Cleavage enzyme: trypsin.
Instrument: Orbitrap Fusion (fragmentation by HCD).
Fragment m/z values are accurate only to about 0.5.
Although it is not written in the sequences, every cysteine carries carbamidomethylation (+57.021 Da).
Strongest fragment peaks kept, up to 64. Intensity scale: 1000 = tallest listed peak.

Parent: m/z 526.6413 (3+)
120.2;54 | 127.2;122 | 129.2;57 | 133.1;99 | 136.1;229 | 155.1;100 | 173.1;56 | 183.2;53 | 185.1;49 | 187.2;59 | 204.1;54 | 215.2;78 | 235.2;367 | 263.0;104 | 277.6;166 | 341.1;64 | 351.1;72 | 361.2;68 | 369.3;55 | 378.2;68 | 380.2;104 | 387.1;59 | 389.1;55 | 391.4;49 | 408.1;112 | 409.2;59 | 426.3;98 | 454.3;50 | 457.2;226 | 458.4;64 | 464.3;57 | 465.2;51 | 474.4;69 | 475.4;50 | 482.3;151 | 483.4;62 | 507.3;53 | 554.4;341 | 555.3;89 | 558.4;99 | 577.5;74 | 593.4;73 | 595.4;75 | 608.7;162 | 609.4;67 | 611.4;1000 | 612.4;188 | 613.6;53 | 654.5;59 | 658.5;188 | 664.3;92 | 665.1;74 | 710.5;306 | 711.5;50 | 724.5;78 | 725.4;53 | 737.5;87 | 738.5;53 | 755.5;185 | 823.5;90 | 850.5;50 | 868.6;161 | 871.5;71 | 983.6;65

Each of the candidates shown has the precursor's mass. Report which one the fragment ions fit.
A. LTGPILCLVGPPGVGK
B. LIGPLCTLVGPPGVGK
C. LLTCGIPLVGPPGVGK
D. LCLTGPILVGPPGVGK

The answer is A.

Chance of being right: 99%
Ion assignments:
- y(2), 204.1
- y(5), 457.2
- y(6), 554.4
- y(7), 611.4
- y(8), 710.5
- y(9), 823.5
- y(10), 983.6
- b(2), 215.2
- b(4), 369.3
- b(5), 482.3
- b(6), 595.4
- b(7), 755.5
- b(8), 868.6
- y(7)-H2O, 593.4
- b(6)-H2O, 577.5
- b(7)-H2O, 737.5
- b(8)-H2O, 850.5
- a(5), 454.3
- y(5) isotope, 458.4
- b(5) isotope, 483.4
- y(6) isotope, 555.3
- y(7) isotope, 612.4
- y(8) isotope, 711.5
- b(7)-H2O isotope, 738.5